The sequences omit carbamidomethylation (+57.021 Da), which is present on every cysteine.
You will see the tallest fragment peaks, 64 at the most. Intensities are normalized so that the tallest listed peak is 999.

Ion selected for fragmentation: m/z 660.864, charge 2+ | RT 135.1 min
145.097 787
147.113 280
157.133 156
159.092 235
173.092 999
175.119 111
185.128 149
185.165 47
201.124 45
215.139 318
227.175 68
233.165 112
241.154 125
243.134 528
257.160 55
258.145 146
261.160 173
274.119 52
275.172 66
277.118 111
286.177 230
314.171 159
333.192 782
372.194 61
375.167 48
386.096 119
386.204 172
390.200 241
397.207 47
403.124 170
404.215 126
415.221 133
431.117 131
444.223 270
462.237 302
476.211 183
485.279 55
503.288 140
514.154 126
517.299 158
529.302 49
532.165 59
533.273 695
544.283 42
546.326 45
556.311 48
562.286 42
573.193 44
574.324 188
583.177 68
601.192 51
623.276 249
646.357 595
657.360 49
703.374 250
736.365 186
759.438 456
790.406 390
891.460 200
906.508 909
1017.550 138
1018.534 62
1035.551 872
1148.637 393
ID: TAIEFLLAEWK (confident)
Calculated mass: 1319.7125 Da
Explained intensity: 73%
Bonds covered: 9 of 10
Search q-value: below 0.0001
From protein: Poly A polymerase (Bd1820, Q6MM27)
Location: 327-337
Order taken from the database: T1-A2
Peak labels: 145.097 is a2; 147.113 is y1; 157.133 is int. AI-CO; 159.092 is immonium W; 173.092 is b2; 185.128 is int. AI; 215.139 is int. IE-CO; 227.175 is int. LL; 233.165 is int. FL-CO; 243.134 is int. IE; 261.160 is int. FL; 277.118 is int. EF; 286.177 is b3; 314.171 is int. AIE; 333.192 is y2; 372.194 is int. IEF-H2O; 390.200 is int. IEF; 397.207 is b4-H2O; 415.221 is b4; 444.223 is y3-H2O; 462.237 is y3; 503.288 is int. IEFL; 533.273 is y4; 562.286 is b5; 646.357 is y5; 657.360 is b6-H2O; 759.438 is y6; 906.508 is y7; 1017.550 is y8-H2O; 1018.534 is y8-NH3; 1035.551 is y8; 1148.637 is y9

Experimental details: Sample details: organism: Bdellovibrio bacteriovorus; material: cells; extract: whole cell extract; method: Q Exactive, HCD, 120 min gradient. Protease: trypsin. Tandem mass spectra were obtained by HCD.